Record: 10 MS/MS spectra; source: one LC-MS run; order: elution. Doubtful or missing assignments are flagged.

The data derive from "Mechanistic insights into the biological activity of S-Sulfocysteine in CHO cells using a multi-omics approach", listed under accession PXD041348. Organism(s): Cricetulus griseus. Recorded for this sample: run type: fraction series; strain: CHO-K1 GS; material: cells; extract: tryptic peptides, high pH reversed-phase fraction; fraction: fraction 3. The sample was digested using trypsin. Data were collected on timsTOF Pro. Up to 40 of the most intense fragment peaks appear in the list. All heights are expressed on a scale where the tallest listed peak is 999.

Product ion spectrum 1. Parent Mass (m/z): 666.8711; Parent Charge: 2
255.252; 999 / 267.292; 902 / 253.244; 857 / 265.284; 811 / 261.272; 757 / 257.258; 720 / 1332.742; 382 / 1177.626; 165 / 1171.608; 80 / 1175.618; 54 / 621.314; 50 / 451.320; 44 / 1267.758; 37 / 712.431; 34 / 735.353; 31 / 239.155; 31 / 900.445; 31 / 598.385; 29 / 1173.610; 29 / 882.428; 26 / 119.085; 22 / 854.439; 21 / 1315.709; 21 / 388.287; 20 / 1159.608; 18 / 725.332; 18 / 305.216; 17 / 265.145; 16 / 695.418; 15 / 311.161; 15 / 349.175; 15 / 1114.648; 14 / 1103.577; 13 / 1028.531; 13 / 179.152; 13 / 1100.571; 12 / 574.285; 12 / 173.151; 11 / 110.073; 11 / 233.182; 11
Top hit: (+304.21)-GGSDNFK(+304.21)
P(correct): 0.45
Also possible: none
Peak labels:
y1: 451.320
y2: 598.385
y3: 712.431
b4: 621.314
b5: 735.353
b6: 882.428
precursor: 1332.742
intact tag: 305.216

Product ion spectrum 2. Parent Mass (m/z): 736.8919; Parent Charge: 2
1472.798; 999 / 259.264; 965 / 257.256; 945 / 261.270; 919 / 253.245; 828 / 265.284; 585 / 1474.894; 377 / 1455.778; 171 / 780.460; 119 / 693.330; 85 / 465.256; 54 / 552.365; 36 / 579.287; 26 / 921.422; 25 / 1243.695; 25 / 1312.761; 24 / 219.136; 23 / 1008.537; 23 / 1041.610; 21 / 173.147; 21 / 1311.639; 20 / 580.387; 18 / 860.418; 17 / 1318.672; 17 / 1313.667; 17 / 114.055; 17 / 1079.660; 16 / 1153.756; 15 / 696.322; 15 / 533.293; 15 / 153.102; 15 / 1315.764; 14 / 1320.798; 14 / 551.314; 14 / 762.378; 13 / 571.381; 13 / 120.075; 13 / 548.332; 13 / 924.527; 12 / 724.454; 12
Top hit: (+304.21)-C(+57.02)NNPMTK(+304.21)
P(correct): 0.55
Also possible: none
Peak labels:
y2: 552.365
y4: 780.460
y6: 1008.537
b2: 579.287
b3: 693.330
b5: 921.422

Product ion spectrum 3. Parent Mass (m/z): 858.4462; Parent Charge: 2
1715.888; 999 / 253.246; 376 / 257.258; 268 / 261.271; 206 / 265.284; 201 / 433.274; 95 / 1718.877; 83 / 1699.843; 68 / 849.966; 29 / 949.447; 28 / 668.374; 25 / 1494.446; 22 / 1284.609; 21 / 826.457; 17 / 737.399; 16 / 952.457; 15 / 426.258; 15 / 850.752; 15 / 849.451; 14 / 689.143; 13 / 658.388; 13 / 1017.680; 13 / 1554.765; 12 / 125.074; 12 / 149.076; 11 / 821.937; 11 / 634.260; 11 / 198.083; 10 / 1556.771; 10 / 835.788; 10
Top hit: (+304.21)-QPGAMC(+57.02)VC(+57.02)GK(+304.21)
P(correct): 0.80
Also possible: none
Peak labels:
y3: 668.374
b1: 433.274
b4: 658.388
b6: 949.447
precursor-H2O++: 849.451
precursor: 1715.888

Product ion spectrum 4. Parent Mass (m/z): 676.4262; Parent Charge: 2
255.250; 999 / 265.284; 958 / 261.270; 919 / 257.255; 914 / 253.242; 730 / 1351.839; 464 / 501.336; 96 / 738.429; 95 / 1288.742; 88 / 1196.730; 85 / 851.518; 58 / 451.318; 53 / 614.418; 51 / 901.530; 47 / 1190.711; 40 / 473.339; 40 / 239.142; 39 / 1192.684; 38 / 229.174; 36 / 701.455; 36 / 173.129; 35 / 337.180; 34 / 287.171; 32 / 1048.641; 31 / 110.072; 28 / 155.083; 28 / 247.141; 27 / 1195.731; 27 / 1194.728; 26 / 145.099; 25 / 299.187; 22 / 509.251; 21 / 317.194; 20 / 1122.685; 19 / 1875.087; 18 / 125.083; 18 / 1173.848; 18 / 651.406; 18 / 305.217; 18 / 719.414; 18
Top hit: (+304.21)-PVISAEK(+304.21)
P(correct): 0.55
Also possible: none
Peak labels:
y1: 451.318
y3: 651.406
y4: 738.429
y5: 851.518
b2: 501.336
b3: 614.418
b4: 701.455
b6: 901.530
a2: 473.339
precursor: 1351.839
intact tag: 305.217

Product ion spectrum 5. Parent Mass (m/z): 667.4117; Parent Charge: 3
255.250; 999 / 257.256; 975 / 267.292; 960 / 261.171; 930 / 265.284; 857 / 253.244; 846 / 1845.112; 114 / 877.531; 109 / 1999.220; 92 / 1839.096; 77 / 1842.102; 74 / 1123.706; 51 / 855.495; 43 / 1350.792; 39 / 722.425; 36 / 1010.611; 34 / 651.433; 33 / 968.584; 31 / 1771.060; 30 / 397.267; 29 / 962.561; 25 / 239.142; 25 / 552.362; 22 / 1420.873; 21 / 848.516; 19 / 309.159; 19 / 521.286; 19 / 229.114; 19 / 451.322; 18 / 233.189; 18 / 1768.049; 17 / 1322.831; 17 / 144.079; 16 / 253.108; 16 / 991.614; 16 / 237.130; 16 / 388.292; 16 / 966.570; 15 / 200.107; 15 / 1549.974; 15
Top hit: (+304.21)-TDGK(+304.21)LPEVTK(+304.21)
P(correct): 0.90
Also possible: none
Modifications: a TMTpro tag on the N-terminus, a TMTpro tag on K4 and a TMTpro tag on K10
Formula: C71[13C]21H157N15[15N]6O26
Mass error: -0.1 ppm
Backbone bonds with an ion: 6 of 9
Peak labels:
y1: 451.322
y2: 552.362
y3: 651.433
y5: 877.531
b2: 521.286
b4: 1010.611
b5: 1123.706

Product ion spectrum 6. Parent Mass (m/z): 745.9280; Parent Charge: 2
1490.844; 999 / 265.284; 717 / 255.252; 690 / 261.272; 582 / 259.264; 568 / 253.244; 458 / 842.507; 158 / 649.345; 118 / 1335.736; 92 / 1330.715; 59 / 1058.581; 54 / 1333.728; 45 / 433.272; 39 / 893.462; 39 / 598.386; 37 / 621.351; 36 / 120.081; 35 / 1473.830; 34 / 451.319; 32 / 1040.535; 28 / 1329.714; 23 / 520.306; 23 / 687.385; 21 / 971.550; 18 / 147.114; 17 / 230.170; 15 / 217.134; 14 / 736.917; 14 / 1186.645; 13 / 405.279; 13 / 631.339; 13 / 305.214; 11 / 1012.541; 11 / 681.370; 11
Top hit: (+304.21)-QSEPFFK(+304.21)
P(correct): 0.70
Also possible: none
Peak labels:
y1: 451.319
y2: 598.386
y4: 842.507
y5: 971.550
y6: 1058.581
b1: 433.272
b2: 520.306
b3: 649.345
b5: 893.462
b6: 1040.535
b3-H2O: 631.339
a1: 405.279
a3: 621.351
a6: 1012.541
precursor-H2O++: 736.917
precursor: 1490.844
immonium F: 120.081
intact tag: 305.214

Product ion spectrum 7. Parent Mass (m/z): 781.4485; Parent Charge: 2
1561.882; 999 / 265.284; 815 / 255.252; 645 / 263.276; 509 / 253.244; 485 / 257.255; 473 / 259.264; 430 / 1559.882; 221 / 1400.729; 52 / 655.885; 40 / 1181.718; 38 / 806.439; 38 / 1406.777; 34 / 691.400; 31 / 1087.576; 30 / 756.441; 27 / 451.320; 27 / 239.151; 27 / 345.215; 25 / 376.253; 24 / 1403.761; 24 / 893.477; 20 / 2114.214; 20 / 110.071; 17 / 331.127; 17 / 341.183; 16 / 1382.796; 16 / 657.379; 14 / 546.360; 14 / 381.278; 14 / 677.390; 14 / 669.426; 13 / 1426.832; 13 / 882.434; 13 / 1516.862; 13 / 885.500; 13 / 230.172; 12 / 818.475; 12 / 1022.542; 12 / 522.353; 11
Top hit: (+304.21)-AVAMESFAK(+304.21)
P(correct): 0.90
Also possible: none
Modifications: a TMTpro tag on the N-terminus and a TMTpro tag on K9
Formula: C58[13C]14H118N12[15N]4O19S
Mass error: -0.4 ppm
Backbone bonds with an ion: 8 of 8
Peak labels:
y1: 451.320
y2: 522.353
y3: 669.426
y5: 885.500
y7: 1087.576
b1: 376.253
b3: 546.360
b4: 677.390
b5: 806.439
b6: 893.477
b7-H2O: 1022.542
precursor: 1561.882

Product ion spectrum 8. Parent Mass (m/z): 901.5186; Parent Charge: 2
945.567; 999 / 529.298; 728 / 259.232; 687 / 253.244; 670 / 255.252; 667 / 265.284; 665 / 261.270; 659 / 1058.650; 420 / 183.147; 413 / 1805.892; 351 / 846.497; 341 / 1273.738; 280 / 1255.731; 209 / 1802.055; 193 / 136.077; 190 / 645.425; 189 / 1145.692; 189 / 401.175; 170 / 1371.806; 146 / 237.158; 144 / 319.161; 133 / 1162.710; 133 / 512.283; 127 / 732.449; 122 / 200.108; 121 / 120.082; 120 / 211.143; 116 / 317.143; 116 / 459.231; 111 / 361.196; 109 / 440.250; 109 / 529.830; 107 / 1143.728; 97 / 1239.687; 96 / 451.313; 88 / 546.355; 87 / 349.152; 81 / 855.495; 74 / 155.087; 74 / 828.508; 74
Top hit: (+304.21)-LQVSNVLSQPLTQA
P(correct): 0.99
Also possible: none
Modifications: a TMTpro tag on the N-terminus
Formula: C73[13C]7H137N19[15N]2O25
Mass error: -2.4 ppm
Backbone bonds with an ion: 9 of 13
Peak labels:
y3: 319.161
y5: 529.298
b2: 546.355
b3: 645.425
b4: 732.449
b5: 846.497
b6: 945.567
b7: 1058.650
b8: 1145.692
b9: 1273.738
b9-H2O: 1255.731
QPLT internal: 440.250

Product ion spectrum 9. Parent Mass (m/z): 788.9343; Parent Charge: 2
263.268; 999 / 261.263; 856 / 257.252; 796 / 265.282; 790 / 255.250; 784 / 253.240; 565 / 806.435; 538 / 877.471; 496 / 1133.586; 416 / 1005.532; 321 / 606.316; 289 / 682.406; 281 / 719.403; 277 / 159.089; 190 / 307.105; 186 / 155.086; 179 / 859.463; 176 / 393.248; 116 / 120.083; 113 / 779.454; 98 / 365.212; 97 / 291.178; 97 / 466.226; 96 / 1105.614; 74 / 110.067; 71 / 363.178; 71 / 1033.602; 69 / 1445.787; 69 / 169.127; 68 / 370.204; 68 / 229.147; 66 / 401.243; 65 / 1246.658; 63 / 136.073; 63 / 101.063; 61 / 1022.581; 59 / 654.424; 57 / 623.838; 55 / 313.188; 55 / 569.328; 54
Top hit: (+304.21)-WDLSAQQIQAL
P(correct): 0.99
Also possible: none
Modifications: a TMTpro tag on the N-terminus
Formula: C65[13C]7H114N16[15N]2O21
Mass error: -2.6 ppm
Backbone bonds with an ion: 7 of 10
Peak labels:
b2: 606.316
b3: 719.403
b4: 806.435
b5: 877.471
b6: 1005.532
b7: 1133.586
b8: 1246.658
y3-H2O: 313.188
b5-H2O: 859.463
immonium W: 159.089

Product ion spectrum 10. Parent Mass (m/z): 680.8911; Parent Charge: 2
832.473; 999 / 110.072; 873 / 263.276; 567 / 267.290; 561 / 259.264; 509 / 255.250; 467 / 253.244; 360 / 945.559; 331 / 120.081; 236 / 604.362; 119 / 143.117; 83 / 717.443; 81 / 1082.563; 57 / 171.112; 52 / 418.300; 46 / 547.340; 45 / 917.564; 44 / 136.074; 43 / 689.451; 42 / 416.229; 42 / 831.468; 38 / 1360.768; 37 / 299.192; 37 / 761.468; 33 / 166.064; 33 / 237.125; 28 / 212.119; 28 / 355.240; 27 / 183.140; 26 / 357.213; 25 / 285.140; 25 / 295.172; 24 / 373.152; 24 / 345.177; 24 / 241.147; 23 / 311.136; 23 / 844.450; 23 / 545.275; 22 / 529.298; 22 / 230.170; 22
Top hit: (+304.21)-IEGLDIHFI
P(correct): 0.98
Also possible: none
Modifications: a TMTpro tag on the N-terminus
Formula: C58[13C]7H102N12[15N]2O17
Mass error: -3.4 ppm
Backbone bonds with an ion: 6 of 8
Peak labels:
y3: 416.229
b1: 418.300
b2: 547.340
b3: 604.362
b4: 717.443
b5: 832.473
b6: 945.559
a4: 689.451
a6: 917.564
GL-CO internal: 143.117
GL internal: 171.112
immonium H: 110.072
immonium F: 120.081